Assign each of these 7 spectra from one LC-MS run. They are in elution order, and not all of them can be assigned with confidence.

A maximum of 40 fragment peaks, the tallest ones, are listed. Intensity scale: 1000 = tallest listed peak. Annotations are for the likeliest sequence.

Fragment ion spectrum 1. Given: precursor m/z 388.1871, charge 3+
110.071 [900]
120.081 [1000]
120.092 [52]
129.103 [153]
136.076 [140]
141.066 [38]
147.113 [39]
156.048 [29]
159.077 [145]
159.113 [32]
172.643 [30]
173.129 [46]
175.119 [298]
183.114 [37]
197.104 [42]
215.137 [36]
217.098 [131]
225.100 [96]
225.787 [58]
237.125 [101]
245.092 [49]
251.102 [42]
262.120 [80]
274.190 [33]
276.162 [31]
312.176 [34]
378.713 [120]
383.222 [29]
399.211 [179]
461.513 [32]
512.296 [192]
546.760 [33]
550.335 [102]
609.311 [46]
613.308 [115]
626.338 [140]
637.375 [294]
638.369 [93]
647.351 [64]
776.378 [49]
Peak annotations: no ion series assigned
Best match: none found

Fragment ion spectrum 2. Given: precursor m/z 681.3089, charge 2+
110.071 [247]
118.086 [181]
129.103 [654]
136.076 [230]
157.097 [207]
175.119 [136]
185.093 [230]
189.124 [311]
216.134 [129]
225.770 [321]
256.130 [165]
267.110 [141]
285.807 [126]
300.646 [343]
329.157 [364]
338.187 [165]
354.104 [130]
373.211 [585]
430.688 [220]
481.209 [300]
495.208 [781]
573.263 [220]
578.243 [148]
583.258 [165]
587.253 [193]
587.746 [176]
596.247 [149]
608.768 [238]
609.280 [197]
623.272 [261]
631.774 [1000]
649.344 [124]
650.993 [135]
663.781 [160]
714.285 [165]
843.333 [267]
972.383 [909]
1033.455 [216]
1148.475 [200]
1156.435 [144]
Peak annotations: b8-NH3 at 972.383 | b8++ at 495.208 | y4 at 373.211 | b3 at 329.157 | y2 at 189.124 | b7-NH3 at 843.333 | PS internal at 185.093 | b7++ at 430.688 | y9 at 1033.455 | PS-CO internal at 157.097 | y10 at 1148.475 | b10++ at 587.253 | y1 at 118.086 | b5-NH3 at 583.258 | PSA internal at 256.130 | b10-H2O++ at 578.243
Best match: GRDRDMEEPSAV [90%]
Formula: C53H88N18O22S | Error: -0.6 ppm | Matched intensity: 47% | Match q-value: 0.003

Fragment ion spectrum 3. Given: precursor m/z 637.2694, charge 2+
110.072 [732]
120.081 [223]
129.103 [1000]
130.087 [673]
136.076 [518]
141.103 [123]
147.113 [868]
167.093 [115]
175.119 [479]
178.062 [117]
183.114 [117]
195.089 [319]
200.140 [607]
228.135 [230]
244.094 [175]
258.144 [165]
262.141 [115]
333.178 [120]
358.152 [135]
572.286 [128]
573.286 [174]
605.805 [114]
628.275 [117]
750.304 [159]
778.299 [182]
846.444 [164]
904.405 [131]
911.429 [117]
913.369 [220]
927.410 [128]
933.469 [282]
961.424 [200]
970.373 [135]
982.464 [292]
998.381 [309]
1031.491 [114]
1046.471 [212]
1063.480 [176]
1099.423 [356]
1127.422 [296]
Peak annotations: no ion series assigned
Best match: no confident match

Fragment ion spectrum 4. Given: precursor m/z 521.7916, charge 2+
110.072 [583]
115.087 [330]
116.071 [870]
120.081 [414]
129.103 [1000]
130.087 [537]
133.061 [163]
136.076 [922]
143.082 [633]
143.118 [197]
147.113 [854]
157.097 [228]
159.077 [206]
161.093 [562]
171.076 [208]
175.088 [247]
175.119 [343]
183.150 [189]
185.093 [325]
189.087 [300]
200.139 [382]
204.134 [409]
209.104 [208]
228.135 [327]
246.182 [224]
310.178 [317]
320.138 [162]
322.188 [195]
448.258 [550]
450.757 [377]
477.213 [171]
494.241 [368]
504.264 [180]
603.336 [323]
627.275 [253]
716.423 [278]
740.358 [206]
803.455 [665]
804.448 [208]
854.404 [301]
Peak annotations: no ion series assigned
Best match: not identified

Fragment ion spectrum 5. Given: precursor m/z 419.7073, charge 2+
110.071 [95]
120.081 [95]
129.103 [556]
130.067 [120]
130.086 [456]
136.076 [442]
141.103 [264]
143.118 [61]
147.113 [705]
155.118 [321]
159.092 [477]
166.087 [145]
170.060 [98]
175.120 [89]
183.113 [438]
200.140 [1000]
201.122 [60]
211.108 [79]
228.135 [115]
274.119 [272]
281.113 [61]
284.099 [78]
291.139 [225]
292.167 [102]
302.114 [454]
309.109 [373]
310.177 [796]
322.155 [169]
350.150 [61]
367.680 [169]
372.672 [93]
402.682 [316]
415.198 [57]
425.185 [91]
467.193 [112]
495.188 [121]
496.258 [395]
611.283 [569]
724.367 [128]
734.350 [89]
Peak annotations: a2 at 200.140 | y5 at 611.283 | imm Y at 136.076 | y4 at 496.258 | y6 at 724.367 | b2 at 228.135 | y1 at 175.120 | b2-NH3 at 211.108
Best match: NIDAYSR [70%]; or NIGEMFK [5%]; or other [25%]
Another sequence also explains some of the peaks.

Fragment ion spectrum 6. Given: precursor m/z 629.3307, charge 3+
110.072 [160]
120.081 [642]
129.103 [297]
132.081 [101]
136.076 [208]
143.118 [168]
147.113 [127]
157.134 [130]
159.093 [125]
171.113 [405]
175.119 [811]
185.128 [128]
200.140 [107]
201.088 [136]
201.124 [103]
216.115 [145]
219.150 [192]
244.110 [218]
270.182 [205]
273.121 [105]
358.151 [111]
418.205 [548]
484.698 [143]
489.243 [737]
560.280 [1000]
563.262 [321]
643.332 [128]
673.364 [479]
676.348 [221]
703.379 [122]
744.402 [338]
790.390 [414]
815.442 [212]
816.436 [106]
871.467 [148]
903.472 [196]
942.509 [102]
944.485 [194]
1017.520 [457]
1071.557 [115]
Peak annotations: y1 at 175.119 | y4 at 418.205 | y7 at 673.364 | y8 at 744.402 | y9 at 815.442 | b7 at 871.467
Best match: LRRMDQAEAAAAALDGAR [75%]; or other [25%]

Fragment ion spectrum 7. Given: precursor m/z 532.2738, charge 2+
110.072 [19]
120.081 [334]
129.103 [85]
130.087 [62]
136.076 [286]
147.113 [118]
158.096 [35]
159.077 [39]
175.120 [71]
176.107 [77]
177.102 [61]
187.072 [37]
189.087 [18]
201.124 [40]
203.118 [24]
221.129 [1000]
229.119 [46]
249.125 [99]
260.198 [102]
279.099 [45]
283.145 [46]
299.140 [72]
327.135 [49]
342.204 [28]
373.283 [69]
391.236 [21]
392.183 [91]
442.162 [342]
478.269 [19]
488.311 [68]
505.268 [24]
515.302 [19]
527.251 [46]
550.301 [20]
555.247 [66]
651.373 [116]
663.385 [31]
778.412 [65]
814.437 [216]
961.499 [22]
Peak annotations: imm F at 120.081 | y1 at 175.120 | y6 at 778.412 | a2 at 159.077 | b2 at 187.072 | y5 at 663.385 | y4 at 550.301
Best match: DAVDLFVER [90%]
Formula: C47H74N12O16 | Error: -1.4 ppm | Matched intensity: 15% | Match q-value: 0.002
Probable co-eluting peptide: TFYYDLLK, 2+, precursor 531.78. Ions: y1 at 147.113 | b2 at 249.125 | y2 at 260.198 | y3 at 373.283 | y4 at 488.311 | y5 at 651.373 | y6 at 814.437

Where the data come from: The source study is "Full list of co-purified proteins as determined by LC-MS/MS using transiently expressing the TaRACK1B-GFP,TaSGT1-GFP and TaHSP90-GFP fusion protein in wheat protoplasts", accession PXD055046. The material is from Triticum aestivum. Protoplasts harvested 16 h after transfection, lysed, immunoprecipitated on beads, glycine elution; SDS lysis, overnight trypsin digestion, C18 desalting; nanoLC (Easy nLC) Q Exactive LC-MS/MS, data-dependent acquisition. Sample details: material: protoplasts; genotype: transient expression of TaSGT1-GFP; treatment: bait TaSGT1-GFP; time: 16 h after transfection; extract: immunoprecipitation eluate. The proteins underwent trypsin digestion. Spectra were acquired by HCD fragmentation.